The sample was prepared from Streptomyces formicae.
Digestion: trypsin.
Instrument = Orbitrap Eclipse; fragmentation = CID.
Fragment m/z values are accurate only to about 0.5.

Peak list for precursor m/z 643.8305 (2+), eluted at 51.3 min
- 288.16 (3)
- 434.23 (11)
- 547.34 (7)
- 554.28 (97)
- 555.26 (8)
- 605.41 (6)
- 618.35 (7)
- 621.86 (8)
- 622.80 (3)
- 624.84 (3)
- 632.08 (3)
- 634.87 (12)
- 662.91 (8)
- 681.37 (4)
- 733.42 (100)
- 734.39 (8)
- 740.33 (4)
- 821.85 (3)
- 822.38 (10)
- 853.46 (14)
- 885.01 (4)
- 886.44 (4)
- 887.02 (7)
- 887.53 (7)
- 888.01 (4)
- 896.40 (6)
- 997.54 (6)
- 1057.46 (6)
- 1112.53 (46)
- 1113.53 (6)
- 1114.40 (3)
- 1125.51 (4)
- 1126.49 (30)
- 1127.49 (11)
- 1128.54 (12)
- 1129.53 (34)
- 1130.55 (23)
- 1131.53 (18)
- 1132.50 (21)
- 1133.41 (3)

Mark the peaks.
434.23 b1
547.34 b2
554.28 y4
555.26 y4 iso1
618.35 b3
634.87 prec-H2O++
733.42 b4
734.39 b4 iso1
740.33 y6
853.46 y7
896.40 b5
997.54 b6
1112.53 b7
1113.53 b7 iso1

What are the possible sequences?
{"[TMTpro]-ELADYTDR": 0.99}

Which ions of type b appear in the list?
b1, b2, b3, b4, b5, b6 and b7.

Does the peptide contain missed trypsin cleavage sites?
No missed cleavages.

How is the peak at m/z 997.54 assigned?
Peak m/z 997.54 -> b6: the first 6 residues (ELADYT), charge 1+.

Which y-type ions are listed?
y4, y6 and y7.